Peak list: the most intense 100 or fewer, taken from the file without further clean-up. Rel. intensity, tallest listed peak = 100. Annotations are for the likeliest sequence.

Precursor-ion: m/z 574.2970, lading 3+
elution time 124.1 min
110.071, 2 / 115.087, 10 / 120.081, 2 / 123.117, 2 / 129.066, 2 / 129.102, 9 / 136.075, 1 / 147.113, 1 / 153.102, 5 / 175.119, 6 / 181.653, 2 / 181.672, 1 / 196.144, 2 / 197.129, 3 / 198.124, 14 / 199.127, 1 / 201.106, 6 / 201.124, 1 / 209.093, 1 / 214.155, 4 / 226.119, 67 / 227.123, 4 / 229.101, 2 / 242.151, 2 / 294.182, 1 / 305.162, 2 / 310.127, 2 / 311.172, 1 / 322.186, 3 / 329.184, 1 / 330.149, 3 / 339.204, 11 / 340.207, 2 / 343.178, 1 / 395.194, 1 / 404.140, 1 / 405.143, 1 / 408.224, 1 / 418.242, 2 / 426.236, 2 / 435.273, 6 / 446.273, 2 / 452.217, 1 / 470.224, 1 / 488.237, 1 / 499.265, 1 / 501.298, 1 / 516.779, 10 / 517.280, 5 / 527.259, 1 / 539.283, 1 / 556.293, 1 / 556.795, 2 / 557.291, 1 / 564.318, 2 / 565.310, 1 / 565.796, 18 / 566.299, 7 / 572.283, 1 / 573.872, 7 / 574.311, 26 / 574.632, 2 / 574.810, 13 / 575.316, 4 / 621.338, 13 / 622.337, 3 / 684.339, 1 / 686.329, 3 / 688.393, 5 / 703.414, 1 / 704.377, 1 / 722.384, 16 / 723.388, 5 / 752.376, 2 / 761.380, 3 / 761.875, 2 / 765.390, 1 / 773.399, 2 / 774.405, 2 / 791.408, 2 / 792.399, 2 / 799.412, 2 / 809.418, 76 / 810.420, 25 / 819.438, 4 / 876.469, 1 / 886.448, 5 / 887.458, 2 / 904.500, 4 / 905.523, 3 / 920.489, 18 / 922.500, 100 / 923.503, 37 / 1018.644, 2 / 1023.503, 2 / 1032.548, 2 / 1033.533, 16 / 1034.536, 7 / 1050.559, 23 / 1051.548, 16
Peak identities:
175.119,y1
572.283,y4
686.329,y5
799.412,y6
886.448,y7
1023.503,y8
761.380,y12(2+)
329.184,b3
752.376,y12-18(2+)
311.172,b3-18
110.071,immonium H
136.075,immonium Y
761.875,y12(2+)+i
887.458,y7+i
Match: AKEQQLHSLNYAYR [probable, 90%]
Chemical formula: C76H117N23O23 | Calculated monoisotopic mass: 1719.8693 Da | Mass error: -0.1 ppm | Bond coverage: 8 of 13 | Protein match: Large ribosomal subunit protein bL20 (rplT, P9WHC5) | Residues: 35-48 | Observed mass: 1719.869 Da | Order taken from the database: A1-K2, Q4-L6, Y11-Y13

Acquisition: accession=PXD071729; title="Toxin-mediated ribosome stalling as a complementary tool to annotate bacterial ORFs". The sample material stems from Mycobacterium tuberculosis H37Rv. Proteolysis was carried out with trypsin. The peptides were measured on Orbitrap Eclipse.